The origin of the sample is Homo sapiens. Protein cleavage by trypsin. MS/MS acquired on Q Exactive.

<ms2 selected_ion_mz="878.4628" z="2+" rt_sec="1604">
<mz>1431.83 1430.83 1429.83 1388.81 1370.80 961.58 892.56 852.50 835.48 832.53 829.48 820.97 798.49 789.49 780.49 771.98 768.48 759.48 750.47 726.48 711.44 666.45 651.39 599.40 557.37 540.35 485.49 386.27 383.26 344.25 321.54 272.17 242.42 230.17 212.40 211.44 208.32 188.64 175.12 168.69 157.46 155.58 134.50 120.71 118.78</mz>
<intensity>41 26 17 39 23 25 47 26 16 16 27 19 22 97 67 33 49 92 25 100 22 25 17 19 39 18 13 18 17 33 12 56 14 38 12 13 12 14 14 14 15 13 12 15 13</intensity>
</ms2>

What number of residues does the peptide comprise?
Number of residues: 10.

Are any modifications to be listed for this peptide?
Yep: a TMT 6/10/11-plex tag on the N-terminus, phosphorylation on S4, phosphorylation on S6 and a TMT 6/10/11-plex tag on K8.

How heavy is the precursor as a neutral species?
1754.911 Da, i.e. (m/z − 1.00728) × 2.

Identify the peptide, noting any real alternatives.
(+229.16)-RGRS(+79.97)PS(+79.97)PK(+229.16)PR - 99%

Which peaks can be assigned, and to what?
175.12: y1 | 230.17: whole tag | 272.17: y2 | 386.27: b1 | 599.40: b3 | 726.48: y4 | 829.48: precursor-H3PO4 2+ | 892.56: y6-H3PO4